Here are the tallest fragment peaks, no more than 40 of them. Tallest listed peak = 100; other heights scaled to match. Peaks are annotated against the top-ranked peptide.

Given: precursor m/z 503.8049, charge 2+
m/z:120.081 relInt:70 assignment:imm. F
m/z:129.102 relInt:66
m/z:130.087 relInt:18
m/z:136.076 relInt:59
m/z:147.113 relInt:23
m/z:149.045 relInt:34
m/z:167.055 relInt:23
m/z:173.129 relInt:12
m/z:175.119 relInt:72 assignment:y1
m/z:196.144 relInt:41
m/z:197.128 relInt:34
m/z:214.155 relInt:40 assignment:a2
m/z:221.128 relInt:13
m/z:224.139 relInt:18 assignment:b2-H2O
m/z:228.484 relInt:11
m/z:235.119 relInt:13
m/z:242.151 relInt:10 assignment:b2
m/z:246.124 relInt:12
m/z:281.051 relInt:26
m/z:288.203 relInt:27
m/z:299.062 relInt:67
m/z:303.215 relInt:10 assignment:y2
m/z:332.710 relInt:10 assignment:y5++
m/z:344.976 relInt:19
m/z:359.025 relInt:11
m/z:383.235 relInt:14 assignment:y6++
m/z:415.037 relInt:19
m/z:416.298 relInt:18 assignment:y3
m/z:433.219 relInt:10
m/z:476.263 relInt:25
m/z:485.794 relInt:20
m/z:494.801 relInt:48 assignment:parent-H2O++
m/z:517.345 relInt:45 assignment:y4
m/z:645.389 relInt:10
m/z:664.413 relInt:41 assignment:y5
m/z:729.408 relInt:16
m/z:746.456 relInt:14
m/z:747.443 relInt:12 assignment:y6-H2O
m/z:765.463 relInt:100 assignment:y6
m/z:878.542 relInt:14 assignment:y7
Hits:
  QLTFTLKR (prob. 0.99)
Calculated mass: 1005.5971 Da; Error: -1.9 ppm; Protein: Nucleolar protein 10 (NOL10, Q9BSC4); Taxon: Homo sapiens; Order not fixed by the main ion series: none

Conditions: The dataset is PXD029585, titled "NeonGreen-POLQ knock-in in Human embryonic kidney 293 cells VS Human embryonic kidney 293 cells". Sample species: Homo sapiens. Pull-down of endogenously NeonGreen-tagged DNA polymerase theta (Polθ) from nuclear extracts of HEK-293T knock-in cells to identify its binding partners, compared with the same beads incubated in extracts of untagged parental HEK cells. The study addresses how Polθ repairs DNA double-strand breaks in mitosis and interacts with homologous recombination proteins; three independent experiments were analysed. Sample conditions: strain: HEK-293T; material: nuclear extract; extract: mNeonGreen-Trap immunoprecipitation. Digested with trypsin. MS2 spectra: HCD, acquired on Orbitrap Exploris 480.